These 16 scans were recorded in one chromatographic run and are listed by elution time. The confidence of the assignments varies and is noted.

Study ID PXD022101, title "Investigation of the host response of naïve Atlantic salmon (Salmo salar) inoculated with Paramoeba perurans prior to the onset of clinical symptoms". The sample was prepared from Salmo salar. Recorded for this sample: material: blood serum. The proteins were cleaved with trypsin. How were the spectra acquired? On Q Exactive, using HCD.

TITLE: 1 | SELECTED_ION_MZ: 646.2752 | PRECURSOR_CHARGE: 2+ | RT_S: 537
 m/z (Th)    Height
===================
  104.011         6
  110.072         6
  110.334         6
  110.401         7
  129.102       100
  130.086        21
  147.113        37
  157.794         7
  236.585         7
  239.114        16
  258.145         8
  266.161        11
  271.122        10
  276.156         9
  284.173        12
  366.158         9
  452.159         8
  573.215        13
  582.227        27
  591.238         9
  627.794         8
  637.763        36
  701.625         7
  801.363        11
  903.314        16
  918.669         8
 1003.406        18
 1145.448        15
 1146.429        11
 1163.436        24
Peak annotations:
y1-H2O: 129.10
y1-NH3: 130.09
y1: 147.11
y2-H2O: 258.15
b2-H2O: 271.12
y2: 276.16
b8^2: 452.16
b10^2: 573.22
y10^2: 582.23
p-NH3^2: 637.76
y7: 801.36
b8: 903.31
y9: 1003.41
b10: 1145.45
y10-NH3: 1146.43
y10: 1163.44
Candidate peptides:
#1 KC(cam)SDSTSDLEK + a sodium ion in place of a proton (+21.982 Da) (site open): 90%

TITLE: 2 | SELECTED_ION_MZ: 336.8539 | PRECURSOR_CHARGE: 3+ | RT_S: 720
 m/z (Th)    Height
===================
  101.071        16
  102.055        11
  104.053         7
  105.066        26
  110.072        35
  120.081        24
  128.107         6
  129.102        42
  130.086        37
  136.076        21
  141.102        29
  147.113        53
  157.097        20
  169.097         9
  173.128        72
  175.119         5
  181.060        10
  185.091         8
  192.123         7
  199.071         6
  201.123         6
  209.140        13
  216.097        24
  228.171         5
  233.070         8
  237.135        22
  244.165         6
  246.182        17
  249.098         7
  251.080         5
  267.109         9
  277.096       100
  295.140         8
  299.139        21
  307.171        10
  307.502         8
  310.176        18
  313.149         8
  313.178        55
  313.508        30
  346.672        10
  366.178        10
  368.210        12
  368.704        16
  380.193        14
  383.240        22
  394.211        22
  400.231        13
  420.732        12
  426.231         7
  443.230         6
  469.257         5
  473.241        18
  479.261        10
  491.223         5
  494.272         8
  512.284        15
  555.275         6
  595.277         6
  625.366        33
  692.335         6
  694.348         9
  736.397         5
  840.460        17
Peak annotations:
Q immonium: 101.07
E immonium: 102.06
H immonium: 110.07
y1-H2O: 129.10
y1-NH3: 130.09
a2: 141.10
y1: 147.11
b2: 169.10
y3^2: 192.12
y2-H2O: 228.17
y2: 246.18
internal PSQ-H2O: 295.14
internal PSQ: 313.15
y8^3: 313.18
b4-H2O: 366.18
y6-H2O^2: 368.21
y6-NH3^2: 368.70
internal LEH: 380.19
y3: 383.24
y7^2: 420.73
y8^2: 469.26
b5-H2O: 479.26
y4-H2O: 494.27
y4: 512.28
internal PSQLE: 555.28
y5: 625.37
internal PSQLEH: 692.34
y6-NH3: 736.40
y7: 840.46
Candidate peptides:
#1 APSQLEHVK: 99%

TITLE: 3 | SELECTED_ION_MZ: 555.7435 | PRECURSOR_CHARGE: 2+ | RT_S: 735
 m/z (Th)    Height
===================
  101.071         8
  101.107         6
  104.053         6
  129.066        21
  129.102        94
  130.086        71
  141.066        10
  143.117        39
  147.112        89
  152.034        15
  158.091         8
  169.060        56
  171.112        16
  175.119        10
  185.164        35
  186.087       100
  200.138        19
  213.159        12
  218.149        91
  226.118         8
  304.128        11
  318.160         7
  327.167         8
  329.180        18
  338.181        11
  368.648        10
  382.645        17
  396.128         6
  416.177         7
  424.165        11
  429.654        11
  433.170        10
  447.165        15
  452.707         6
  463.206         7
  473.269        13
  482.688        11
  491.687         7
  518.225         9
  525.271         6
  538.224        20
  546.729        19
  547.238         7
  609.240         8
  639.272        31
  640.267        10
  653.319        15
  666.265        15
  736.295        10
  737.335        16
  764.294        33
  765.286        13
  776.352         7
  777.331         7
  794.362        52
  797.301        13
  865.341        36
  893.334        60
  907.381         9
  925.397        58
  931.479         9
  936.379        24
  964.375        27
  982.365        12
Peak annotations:
Q immonium: 101.07
K immonium: 101.11
M immonium: 104.05
y1-H2O: 129.10
y1-NH3: 130.09
y1: 147.11
a2: 158.09
b2-NH3: 169.06
b2: 186.09
y2-H2O: 200.14
y2: 218.15
internal GPA: 226.12
y3-H2O: 329.18
y9^2: 463.21
y10-H2O^2: 518.23
p-H2O^2: 546.73
p-NH3^2: 547.24
y7: 737.34
b8: 764.29
y8-H2O: 776.35
y8-NH3: 777.33
y8: 794.36
a9: 865.34
b9: 893.33
y9-H2O: 907.38
y9: 925.40
a10: 936.38
b10: 964.38
Candidate peptides:
#1 GQMGPAAEEAK, carrying a sodium ion in place of a proton (+21.982 Da) at an undetermined site: 90%

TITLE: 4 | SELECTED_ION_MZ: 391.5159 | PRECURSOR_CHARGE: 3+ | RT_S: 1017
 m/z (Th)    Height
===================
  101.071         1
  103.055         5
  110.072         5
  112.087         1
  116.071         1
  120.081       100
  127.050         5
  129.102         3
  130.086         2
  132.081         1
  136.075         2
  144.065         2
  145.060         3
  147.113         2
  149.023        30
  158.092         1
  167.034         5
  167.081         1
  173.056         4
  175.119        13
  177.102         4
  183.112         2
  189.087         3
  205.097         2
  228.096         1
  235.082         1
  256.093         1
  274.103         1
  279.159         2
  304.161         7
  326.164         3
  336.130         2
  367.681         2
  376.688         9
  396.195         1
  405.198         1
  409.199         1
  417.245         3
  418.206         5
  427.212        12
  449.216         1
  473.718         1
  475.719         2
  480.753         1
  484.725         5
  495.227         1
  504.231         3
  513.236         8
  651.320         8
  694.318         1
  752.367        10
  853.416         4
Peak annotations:
H immonium: 110.07
R-NH3 immonium: 112.09
F immonium: 120.08
internal GD-CO: 145.06
y1-NH3: 158.09
internal GD: 173.06
y1: 175.12
a2: 177.10
b2: 205.10
internal D(-h2o)H: 235.08
internal GDT-H2O: 256.09
internal GDT: 274.10
y2: 304.16
y5^2: 326.16
internal TD(-h2o)H: 336.13
y6-H2O^2: 367.68
y6^2: 376.69
y3: 417.25
y7-H2O^2: 418.21
y7^2: 427.21
internal TD(-h2o)HI: 449.22
y8-H2O^2: 475.72
y8^2: 484.73
y9-H2O^2: 504.23
y9^2: 513.24
y5: 651.32
y6: 752.37
y7: 853.42
Candidate peptides:
#1 FGDTTD(-h2o)HIER: 85%

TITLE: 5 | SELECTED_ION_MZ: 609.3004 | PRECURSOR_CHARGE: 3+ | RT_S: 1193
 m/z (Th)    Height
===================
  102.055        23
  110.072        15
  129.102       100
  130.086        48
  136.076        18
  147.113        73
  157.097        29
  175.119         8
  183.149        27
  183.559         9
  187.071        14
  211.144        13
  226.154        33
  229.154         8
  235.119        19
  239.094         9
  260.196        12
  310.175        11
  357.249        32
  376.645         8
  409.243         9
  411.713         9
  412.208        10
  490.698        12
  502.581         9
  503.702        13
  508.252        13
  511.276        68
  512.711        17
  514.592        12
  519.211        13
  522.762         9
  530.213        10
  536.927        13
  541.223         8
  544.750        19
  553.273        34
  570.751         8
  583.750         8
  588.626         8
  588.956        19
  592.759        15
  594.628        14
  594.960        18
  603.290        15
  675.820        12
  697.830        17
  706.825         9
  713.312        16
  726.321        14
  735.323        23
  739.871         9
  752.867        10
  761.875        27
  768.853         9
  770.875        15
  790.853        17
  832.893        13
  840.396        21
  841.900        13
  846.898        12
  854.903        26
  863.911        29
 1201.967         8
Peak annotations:
E immonium: 102.06
H immonium: 110.07
a2: 129.10
y1-NH3: 130.09
Y immonium: 136.08
y1: 147.11
b2: 157.10
internal PL-CO: 183.15
internal GE: 187.07
internal PL: 211.14
internal PK: 226.15
internal PH: 235.12
y2: 260.20
y3: 357.25
b9-H2O^2: 503.70
b9^2: 512.71
b10^2: 541.22
p-H2O^3: 603.29
b13-H2O^2: 726.32
b13^2: 735.32
y13-H2O^2: 761.88
y13^2: 770.88
b15^2: 840.40
y15-H2O^2: 854.90
y15^2: 863.91
Candidate peptides:
#1 VGEPHTHLDGYPKPLK + a calcium ion in place of two protons (+37.947 Da) (site open): 90%

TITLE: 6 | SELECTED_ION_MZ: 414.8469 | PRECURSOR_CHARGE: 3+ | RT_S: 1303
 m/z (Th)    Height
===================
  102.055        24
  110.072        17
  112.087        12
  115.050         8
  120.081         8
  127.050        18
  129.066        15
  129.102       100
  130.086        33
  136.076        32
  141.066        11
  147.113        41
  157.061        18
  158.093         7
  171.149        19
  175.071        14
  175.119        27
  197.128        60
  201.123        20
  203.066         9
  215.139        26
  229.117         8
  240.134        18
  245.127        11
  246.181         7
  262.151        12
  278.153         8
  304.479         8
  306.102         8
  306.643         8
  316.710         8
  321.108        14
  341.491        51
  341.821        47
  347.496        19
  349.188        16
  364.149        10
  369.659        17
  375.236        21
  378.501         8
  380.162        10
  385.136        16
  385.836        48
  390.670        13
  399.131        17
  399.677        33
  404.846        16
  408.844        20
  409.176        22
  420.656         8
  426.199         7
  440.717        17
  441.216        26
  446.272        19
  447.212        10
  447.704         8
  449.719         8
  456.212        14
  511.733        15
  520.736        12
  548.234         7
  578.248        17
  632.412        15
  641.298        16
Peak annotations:
E immonium: 102.06
R-NH3 immonium: 112.09
y1-NH3: 158.09
a2: 175.07
y1: 175.12
b2: 203.07
y2-NH3: 245.13
y2: 262.15
y8^3: 304.48
y9^3: 347.50
y3: 375.24
y10^3: 385.84
y7-H2O^2: 390.67
y7^2: 399.68
p-H2O^3: 408.84
p-NH3^3: 409.18
y4: 446.27
y8-H2O^2: 447.21
y8-NH3^2: 447.70
y8^2: 456.21
y9-H2O^2: 511.73
y9^2: 520.74
y10^2: 578.25
Candidate peptides:
#1 SDEIGEQALSR, carrying a calcium ion in place of two protons (+37.947 Da) at an undetermined site: 90%

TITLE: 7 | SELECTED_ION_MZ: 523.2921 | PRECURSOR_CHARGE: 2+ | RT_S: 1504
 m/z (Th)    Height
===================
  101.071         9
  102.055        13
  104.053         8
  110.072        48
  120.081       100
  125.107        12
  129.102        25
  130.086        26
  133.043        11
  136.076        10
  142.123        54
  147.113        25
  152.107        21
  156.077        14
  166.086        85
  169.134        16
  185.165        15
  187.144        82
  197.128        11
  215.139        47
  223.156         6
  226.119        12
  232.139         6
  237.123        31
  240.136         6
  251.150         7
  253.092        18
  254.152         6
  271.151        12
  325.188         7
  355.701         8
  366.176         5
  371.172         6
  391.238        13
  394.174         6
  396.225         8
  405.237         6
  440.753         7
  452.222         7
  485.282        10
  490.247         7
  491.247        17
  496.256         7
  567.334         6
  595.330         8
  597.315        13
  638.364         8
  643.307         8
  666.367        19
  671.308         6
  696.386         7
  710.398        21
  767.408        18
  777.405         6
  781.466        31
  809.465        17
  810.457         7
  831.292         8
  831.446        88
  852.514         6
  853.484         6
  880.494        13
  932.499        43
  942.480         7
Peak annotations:
Q immonium: 101.07
F immonium: 120.08
y1: 166.09
a2: 187.14
b2-H2O: 197.13
b2: 215.14
internal PQ: 226.12
y2: 237.12
b3-H2O: 254.15
internal GGR: 271.15
internal PQV: 325.19
b7^2: 355.70
b8-H2O^2: 396.23
b8^2: 405.24
b9^2: 440.75
b5: 485.28
b7: 710.40
a8: 781.47
b8: 809.47
y8: 831.45
b9: 880.49
y9: 932.50
Candidate peptides:
#1 LTGGRPQVAF: 99%

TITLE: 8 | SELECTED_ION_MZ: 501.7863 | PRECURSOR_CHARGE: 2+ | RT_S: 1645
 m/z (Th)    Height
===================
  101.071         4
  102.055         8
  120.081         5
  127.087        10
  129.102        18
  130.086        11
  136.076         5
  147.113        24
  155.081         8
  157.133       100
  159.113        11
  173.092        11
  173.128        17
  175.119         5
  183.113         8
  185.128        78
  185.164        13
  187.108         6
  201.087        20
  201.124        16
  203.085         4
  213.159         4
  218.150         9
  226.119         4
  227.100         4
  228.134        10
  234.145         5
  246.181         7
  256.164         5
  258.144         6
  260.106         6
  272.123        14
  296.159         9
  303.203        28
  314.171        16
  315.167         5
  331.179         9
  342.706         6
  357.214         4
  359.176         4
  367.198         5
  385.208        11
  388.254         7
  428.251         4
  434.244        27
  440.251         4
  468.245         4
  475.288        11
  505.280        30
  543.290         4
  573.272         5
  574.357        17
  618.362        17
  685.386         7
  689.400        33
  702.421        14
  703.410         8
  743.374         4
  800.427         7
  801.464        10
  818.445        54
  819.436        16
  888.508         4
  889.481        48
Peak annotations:
E immonium: 102.06
y1-H2O: 129.10
y1-NH3: 130.09
y1: 147.11
a2: 157.13
internal AE-CO: 173.09
b2: 185.13
internal AE: 201.09
internal AM: 203.09
y2: 246.18
internal ALA: 256.16
internal AMG: 260.11
internal AEA: 272.12
b3-H2O: 296.16
y3: 303.20
b3: 314.17
a4: 357.21
internal AMGV: 359.18
b4-H2O: 367.20
b4: 385.21
y4: 434.24
y5: 505.28
y6: 618.36
y7: 689.40
y8-H2O: 800.43
y8: 818.45
y9: 889.48
Candidate peptides:
#1 IAEALAMGVK: 99%

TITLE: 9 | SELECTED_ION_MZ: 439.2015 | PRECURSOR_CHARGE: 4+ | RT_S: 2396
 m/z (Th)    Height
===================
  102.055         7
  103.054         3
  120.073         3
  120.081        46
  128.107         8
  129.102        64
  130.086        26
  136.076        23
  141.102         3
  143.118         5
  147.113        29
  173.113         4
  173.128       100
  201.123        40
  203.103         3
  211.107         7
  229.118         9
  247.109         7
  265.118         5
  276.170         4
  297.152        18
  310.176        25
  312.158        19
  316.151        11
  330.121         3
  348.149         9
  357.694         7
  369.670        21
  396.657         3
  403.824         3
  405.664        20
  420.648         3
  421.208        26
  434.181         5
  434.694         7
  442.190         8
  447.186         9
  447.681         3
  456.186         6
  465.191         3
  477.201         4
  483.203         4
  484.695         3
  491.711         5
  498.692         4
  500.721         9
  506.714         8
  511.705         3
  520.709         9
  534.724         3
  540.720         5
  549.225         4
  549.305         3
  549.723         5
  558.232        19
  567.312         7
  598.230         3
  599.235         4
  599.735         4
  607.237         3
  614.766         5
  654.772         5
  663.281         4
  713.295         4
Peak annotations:
E immonium: 102.06
F immonium: 120.08
y1-H2O: 129.10
y1-NH3: 130.09
Y immonium: 136.08
y1: 147.11
a2: 173.13
b2: 201.12
y3-H2O^2: 211.11
internal ID: 229.12
internal FK: 276.17
y2: 310.18
b3: 316.15
y5^2: 357.69
y3-H2O: 421.21
p-H2O^4: 434.69
y8^2: 549.23
y4-H2O: 549.31
y8^2 isotope: 549.72
y4: 567.31
y9-NH3^2: 598.23
y10-NH3^2: 654.77
y10^2: 663.28
Candidate peptides:
#1 SIDLLDDTEFKEYK with a calcium ion in place of two protons (+37.947 Da); the site is not settled: 90%

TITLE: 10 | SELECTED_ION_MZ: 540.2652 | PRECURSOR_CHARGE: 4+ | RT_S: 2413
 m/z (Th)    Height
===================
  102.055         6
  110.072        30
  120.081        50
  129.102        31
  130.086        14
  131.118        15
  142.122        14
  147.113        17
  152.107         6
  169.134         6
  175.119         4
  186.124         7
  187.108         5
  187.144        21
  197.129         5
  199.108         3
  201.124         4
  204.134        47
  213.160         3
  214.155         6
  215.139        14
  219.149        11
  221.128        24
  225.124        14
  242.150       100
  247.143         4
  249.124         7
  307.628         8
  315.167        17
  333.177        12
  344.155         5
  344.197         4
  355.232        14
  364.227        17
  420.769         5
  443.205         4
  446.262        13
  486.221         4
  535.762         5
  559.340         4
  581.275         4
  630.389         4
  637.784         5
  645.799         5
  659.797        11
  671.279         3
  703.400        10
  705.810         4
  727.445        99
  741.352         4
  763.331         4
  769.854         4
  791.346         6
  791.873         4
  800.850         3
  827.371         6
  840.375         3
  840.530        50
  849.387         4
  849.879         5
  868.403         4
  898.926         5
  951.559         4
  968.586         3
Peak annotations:
E immonium: 102.06
H immonium: 110.07
F immonium: 120.08
y1-H2O: 129.10
y1-NH3: 130.09
y1: 147.11
y2-H2O: 186.12
y2-NH3: 187.11
a2: 187.14
b2-H2O: 197.13
y2: 204.13
b2: 215.14
y3-H2O: 315.17
y3: 333.18
b3-H2O: 344.20
y4: 446.26
p-H2O^4: 535.76
y5: 559.34
y7: 703.40
y13^2: 741.35
b14-H2O^2: 791.35
y14^2: 791.87
y15^2: 849.39
y16^2: 898.93
Candidate peptides:
#1 LTFVDTPTIYEHGSIIEGK and a calcium ion in place of two protons (+37.947 Da), position not fixed by the fragments: 90%

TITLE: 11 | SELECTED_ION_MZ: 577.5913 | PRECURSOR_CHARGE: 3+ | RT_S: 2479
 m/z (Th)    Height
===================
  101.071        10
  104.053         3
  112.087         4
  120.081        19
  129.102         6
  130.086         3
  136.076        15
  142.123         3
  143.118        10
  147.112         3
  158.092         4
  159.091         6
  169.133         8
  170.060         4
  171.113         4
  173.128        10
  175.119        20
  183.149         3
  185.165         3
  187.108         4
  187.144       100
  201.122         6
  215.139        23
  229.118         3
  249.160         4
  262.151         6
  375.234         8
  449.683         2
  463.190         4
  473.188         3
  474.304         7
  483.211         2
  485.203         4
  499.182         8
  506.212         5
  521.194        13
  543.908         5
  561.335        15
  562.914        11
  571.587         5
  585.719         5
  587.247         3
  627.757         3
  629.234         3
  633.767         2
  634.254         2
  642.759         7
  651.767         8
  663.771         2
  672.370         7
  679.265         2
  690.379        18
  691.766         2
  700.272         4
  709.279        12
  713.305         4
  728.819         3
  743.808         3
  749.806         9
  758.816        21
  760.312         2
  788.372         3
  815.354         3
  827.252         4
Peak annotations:
R-NH3 immonium: 112.09
y1-NH3: 158.09
internal LS-CO: 173.13
y1: 175.12
internal SV: 187.11
a2: 187.14
internal LS: 201.12
b2: 215.14
internal EV: 229.12
y2: 262.15
y3: 375.23
y12^3: 473.19
y4: 474.30
y13^3: 506.21
y14^3: 543.91
y5: 561.34
p-H2O^3: 571.59
y10^2: 587.25
y11-H2O^2: 642.76
y11^2: 651.77
y6-H2O: 672.37
y6: 690.38
y12-H2O^2: 700.27
y12^2: 709.28
y13-H2O^2: 749.81
y13^2: 758.82
y14^2: 815.35
Candidate peptides:
#1 TLVDEVC(cam)ADESVLSR with a calcium ion in place of two protons (+37.947 Da); the site is not settled: 90%

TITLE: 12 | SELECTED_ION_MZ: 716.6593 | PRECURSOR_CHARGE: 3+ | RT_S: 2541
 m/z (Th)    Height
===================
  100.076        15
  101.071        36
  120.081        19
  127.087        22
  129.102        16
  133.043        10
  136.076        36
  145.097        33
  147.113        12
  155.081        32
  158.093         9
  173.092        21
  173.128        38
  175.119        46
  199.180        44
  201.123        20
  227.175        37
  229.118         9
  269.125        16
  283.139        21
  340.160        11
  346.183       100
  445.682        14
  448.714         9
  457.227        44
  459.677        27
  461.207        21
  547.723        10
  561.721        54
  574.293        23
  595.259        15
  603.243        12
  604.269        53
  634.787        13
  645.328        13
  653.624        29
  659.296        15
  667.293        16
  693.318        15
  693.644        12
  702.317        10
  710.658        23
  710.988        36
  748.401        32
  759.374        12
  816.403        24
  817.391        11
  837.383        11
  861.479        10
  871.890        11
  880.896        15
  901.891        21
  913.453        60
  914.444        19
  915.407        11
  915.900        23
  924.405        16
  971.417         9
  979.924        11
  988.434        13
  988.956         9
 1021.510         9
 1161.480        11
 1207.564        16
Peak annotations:
Q immonium: 101.07
F immonium: 120.08
Y immonium: 136.08
a2: 145.10
b2-H2O: 155.08
y1-NH3: 158.09
b2: 173.09
internal SL-CO: 173.13
y1: 175.12
internal SL: 201.12
internal ID: 229.12
internal PGN: 269.13
b3-H2O: 283.14
internal PGNA: 340.16
y3: 346.18
y9-NH3^2: 448.71
y9^2: 457.23
y4: 461.21
y5: 574.29
y6: 645.33
y18^3: 659.30
p-H2O^3: 710.66
p-NH3^3: 710.99
y7: 759.37
y8: 816.40
y15^2: 837.38
y16-H2O^2: 871.89
y16^2: 880.90
y9: 913.45
y17-H2O^2: 915.41
y17-NH3^2: 915.90
y17^2: 924.41
y18-NH3^2: 979.92
y18^2: 988.43
Candidate peptides:
#1 ATQSSLYEFGIPGNAIDGNR and a calcium ion in place of two protons (+37.947 Da), position not fixed by the fragments: 90%

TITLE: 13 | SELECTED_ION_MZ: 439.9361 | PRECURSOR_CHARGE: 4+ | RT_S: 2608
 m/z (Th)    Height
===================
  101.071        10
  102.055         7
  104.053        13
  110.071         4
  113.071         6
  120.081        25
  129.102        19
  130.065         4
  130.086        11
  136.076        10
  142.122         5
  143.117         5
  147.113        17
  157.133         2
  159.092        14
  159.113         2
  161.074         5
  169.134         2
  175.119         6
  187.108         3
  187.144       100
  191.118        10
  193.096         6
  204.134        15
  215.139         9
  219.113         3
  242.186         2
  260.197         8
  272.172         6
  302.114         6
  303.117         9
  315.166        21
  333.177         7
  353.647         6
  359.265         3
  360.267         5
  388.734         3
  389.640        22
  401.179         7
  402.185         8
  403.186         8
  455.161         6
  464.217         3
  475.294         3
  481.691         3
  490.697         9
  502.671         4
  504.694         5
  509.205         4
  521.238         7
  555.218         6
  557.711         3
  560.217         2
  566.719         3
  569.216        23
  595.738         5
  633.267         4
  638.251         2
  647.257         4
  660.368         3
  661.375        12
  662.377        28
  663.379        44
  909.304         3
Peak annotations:
E immonium: 102.06
M immonium: 104.05
F immonium: 120.08
y1-H2O: 129.10
y1-NH3: 130.09
Y immonium: 136.08
y1: 147.11
y2-NH3: 187.11
a2: 191.12
y2: 204.13
b2: 219.11
y3-H2O: 315.17
y3: 333.18
y4: 464.22
y5: 521.24
y10-H2O^2: 557.71
y10^2: 566.72
b8: 909.30
Candidate peptides:
#1 AFGYSVDMVEVGMEGK with a calcium ion in place of two protons (+37.947 Da) (unlocalised): 90%

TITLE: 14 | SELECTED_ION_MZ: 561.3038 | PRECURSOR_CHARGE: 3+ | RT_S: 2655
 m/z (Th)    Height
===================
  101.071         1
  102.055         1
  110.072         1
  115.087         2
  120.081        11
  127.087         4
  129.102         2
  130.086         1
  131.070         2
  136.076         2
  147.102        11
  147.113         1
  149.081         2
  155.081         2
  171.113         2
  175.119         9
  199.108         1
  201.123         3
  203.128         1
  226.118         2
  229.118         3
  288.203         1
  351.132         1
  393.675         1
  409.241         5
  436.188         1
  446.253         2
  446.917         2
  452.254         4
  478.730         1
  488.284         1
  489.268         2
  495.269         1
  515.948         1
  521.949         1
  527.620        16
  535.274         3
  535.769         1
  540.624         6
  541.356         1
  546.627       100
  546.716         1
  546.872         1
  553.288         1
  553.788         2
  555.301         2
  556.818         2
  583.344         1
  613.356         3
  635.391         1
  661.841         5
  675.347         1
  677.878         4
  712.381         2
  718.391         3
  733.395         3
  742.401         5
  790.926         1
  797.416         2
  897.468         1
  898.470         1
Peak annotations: none
Candidate peptides: no confident match

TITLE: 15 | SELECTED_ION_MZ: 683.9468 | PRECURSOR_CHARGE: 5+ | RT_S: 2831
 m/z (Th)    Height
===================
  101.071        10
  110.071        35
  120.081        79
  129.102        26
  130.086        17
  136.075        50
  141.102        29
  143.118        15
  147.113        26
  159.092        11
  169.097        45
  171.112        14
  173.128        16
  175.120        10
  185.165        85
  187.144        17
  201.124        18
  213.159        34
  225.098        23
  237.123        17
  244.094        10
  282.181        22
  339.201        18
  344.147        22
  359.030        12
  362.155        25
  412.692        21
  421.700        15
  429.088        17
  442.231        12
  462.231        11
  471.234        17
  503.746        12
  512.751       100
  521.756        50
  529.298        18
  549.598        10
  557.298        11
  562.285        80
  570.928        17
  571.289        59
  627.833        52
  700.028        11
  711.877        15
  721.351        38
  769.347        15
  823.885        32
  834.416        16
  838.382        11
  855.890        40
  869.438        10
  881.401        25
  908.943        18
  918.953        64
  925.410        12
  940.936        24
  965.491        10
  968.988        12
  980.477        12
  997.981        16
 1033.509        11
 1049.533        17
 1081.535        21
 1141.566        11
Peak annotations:
Q immonium: 101.07
H immonium: 110.07
F immonium: 120.08
y1-H2O: 129.10
y1-NH3: 130.09
internal PA-CO: 141.10
internal LG-CO: 143.12
y1: 147.11
internal PA: 169.10
internal LG: 171.11
internal TV-CO: 173.13
internal VL-CO: 185.17
internal TV: 201.12
internal VL: 213.16
b2: 225.10
internal LPA: 282.18
internal PALG: 339.20
b3-H2O: 344.15
b3: 362.16
b8-H2O^2: 412.69
b8^2: 421.70
b9-H2O^2: 462.23
b9^2: 471.23
b10-H2O^2: 512.75
b10^2: 521.76
y5: 529.30
b11-H2O^2: 562.29
b11^2: 571.29
b12^2: 627.83
b14^2: 711.88
y15^2: 855.89
y17-CH4SO^2: 908.94
y17^2: 940.94
y20-CH4SO^2: 1049.53
y20^2: 1081.54
b11: 1141.57
Candidate peptides:
#1 SHHPPQGTVTVLPALGLPM(ox)TLPSFPEQPVGEK and a potassium ion in place of a proton (+37.956 Da), position not fixed by the fragments: 30%

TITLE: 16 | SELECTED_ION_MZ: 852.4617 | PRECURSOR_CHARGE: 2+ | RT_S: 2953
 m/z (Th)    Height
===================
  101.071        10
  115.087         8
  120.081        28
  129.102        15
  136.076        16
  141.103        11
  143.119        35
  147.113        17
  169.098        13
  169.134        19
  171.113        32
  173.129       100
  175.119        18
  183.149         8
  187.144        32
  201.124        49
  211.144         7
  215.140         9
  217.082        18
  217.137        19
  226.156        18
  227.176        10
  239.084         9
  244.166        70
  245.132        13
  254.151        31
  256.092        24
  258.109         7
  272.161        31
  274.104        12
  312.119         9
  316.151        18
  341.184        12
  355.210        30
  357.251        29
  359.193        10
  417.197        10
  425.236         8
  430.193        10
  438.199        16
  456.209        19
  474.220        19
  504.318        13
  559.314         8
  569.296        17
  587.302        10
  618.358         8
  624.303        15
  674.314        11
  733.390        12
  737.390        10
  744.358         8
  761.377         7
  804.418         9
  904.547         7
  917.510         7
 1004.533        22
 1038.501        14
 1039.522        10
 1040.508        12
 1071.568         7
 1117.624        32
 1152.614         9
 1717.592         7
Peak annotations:
F immonium: 120.08
y1-H2O: 129.10
internal GI-CO: 143.12
y1: 147.11
internal GI: 171.11
a2: 173.13
internal LP-CO: 183.15
b2: 201.12
internal LP: 211.14
internal DT: 217.08
y2-H2O: 226.16
internal II: 227.18
y2: 244.17
internal TGI-H2O: 254.15
internal DTG-H2O: 256.09
internal TGI: 272.16
internal DTG: 274.10
b3: 316.15
y3: 357.25
b4: 417.20
internal ISDN: 430.19
b5-H2O: 456.21
b5: 474.22
y4: 504.32
y10^2: 559.31
b6-H2O: 569.30
b6: 587.30
y8: 917.51
y9: 1004.53
y10: 1117.62
Candidate peptides:
#1 SLDTGIISDNIAFLPK: 99%